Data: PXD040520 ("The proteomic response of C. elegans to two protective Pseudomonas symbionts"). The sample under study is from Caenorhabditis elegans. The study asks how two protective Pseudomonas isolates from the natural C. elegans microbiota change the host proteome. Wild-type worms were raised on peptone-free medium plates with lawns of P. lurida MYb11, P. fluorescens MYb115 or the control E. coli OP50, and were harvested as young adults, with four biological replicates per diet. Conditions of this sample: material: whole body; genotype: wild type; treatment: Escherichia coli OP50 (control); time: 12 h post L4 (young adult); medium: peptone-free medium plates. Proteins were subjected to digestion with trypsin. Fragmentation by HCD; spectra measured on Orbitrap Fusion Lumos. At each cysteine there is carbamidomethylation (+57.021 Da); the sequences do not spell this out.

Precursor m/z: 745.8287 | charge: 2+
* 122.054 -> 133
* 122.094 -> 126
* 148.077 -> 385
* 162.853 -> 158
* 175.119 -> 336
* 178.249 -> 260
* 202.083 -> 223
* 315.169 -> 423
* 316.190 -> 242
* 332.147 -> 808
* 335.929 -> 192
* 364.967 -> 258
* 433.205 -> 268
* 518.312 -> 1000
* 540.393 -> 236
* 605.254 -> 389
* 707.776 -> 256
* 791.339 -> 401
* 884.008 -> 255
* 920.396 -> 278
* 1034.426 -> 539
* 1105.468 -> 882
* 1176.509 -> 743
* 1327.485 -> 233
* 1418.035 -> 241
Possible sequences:
1. NSLAANEWGN[Deamidated]EER: 0.98
Precursor error: -0.3 ppm
Intensity explained: 48%
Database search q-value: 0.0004
From protein: 32 kDa beta-galactoside-binding lectin (lec-1, P36573)
Protein positions: 206-218
Taxon: Caenorhabditis elegans
Measured neutral mass: 1489.643 Da
Fragment matches: 175.119 y1, 202.083 b2, 315.169 b3, 433.205 y3, 605.254 y5, 791.339 y6, 920.396 y7, 1034.426 y8, 1105.468 y9, 1176.509 y10